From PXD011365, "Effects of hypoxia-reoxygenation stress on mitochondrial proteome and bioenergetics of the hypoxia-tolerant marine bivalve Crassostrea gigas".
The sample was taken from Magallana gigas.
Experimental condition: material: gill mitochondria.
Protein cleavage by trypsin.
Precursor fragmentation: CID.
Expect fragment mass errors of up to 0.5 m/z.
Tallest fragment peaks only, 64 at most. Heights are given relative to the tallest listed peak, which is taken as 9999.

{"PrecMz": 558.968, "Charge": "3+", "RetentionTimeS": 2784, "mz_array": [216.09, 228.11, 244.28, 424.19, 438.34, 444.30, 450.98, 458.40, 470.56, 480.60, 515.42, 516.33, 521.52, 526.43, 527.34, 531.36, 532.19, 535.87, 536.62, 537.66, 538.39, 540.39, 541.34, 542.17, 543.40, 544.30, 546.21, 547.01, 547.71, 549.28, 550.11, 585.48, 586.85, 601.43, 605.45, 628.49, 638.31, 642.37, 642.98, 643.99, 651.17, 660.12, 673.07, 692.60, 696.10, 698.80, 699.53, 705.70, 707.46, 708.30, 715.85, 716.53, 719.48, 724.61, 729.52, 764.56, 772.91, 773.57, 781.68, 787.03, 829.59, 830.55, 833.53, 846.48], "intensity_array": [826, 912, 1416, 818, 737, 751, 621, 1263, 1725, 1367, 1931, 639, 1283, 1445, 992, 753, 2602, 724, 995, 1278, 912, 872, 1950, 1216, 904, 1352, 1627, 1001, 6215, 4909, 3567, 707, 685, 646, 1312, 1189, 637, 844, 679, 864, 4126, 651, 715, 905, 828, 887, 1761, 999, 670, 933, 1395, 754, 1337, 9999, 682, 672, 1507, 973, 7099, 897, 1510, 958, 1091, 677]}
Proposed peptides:
1. LNM[+15.9949]KPELNNFTLPK - 99%
Modified residues: oxidation on M3 | Matched intensity: 35% | Bond coverage: 12 of 13 | Residues the ladder does not order: P13-K14
Fragment assignments:
- 228.11: b2
- 244.28: y2
- 458.40: y4
- 535.87: b9 2+
- 538.39: y9 2+
- 586.85: y10 2+
- 605.45: y5
- 651.17: y11 2+
- 660.12: b11 2+
- 707.46: b12-H2O 2+
- 716.53: b12 2+
- 719.48: y6
- 724.61: y12 2+
- 729.52: b6
- 781.68: y13 2+
- 833.53: y7